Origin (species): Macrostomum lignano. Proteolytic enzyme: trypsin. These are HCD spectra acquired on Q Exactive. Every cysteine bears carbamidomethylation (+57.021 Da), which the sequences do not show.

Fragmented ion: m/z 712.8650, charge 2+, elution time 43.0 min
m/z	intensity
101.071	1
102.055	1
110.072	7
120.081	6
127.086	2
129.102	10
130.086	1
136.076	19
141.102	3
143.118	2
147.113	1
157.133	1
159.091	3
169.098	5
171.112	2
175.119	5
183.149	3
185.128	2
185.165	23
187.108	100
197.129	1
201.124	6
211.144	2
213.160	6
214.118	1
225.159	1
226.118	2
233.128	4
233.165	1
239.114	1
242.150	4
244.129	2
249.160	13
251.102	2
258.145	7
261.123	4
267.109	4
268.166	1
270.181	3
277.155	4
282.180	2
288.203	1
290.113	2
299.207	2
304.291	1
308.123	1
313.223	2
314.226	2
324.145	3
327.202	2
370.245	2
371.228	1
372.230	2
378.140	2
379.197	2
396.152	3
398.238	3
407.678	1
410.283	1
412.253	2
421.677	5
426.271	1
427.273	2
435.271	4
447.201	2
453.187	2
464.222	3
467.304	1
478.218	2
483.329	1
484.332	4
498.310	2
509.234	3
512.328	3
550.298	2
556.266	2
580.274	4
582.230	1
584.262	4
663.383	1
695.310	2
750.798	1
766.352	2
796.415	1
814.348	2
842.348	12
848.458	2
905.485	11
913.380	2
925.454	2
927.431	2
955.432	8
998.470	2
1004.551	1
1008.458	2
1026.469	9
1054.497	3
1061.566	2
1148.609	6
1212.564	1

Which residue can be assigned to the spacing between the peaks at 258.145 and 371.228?
A gap of 113.083 fits leucine or isoleucine (L/I), residue mass 113.084.

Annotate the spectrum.
187.11 -> y2, 258.15 -> y3, 371.23 -> y4, 1212.56 -> y10, 213.16 -> b2, 796.42 -> b6, 925.45 -> b7, 1054.50 -> b8, 169.10 -> y2-H2O, 185.17 -> a2, 157.13 -> IA-CO internal, 183.15 -> LP-CO internal, 185.13 -> IA internal, 211.14 -> LP internal, 233.13 -> PY-CO internal, 239.11 -> HE-CO internal, 261.12 -> PY internal, 267.11 -> HE internal, 282.18 -> IAP internal, 324.15 -> WH internal, 378.14 -> HEE-H2O internal, 396.15 -> HEE internal, 447.20 -> PYW internal, 453.19 -> WHE internal, 509.23 -> HEEI internal, 582.23 -> WHEE internal, 584.26 -> PYWH internal, 842.35 -> PYWHEE internal, 102.06 -> imm(E), 110.07 -> imm(H), 136.08 -> imm(Y), 159.09 -> imm(W)

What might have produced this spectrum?
VLPYWHEEIAPA
Confidence: 0.98

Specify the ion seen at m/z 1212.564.
You are looking at y10 at m/z 1212.564, which corresponds to the last 10 residues (PYWHEEIAPA), charge 1+.

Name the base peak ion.
m/z: 187.108 | Ion: y2 | Description: the last 2 residues (PA), charge 1+

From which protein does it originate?
Phosphoglycerate mutase (BOX15_Mlig015371g1, A0A267EKS2), residues 169 to 180 (other genes whose proteins hold it: 3).